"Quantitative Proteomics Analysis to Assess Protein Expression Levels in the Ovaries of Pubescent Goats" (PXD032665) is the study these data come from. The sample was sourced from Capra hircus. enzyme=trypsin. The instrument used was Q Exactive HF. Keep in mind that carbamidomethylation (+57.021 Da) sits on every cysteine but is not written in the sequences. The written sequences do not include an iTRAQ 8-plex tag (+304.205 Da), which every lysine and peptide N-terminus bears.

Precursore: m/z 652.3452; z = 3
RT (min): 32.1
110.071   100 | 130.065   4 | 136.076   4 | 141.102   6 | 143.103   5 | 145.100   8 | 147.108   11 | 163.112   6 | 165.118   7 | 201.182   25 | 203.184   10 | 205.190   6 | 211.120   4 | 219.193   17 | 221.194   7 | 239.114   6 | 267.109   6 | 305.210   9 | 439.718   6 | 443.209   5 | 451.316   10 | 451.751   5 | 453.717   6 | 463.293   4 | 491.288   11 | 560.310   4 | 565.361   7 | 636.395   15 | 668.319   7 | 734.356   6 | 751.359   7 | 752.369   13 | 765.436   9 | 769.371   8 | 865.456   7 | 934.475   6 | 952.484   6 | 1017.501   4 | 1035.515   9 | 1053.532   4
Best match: WCTISTHEANK [0.99]
Modifications: only the fixed ones | Matched intensity: 59%
Fragment ions: {"imm. H": 110.071, "internal-TH-CO": 211.120, "internal-TH": 239.114, "internal-HE": 267.109, "tag ion": 305.210, "y1": 451.316, "y5^2": 451.751, "a1": 463.293, "b1": 491.288, "y2": 565.361, "y3": 636.395, "b3-H2O": 734.356, "b3": 752.369, "y4": 765.436, "b4": 865.456, "b5-H2O": 934.475, "b5": 952.484, "b6-H2O": 1035.515, "b6": 1053.532}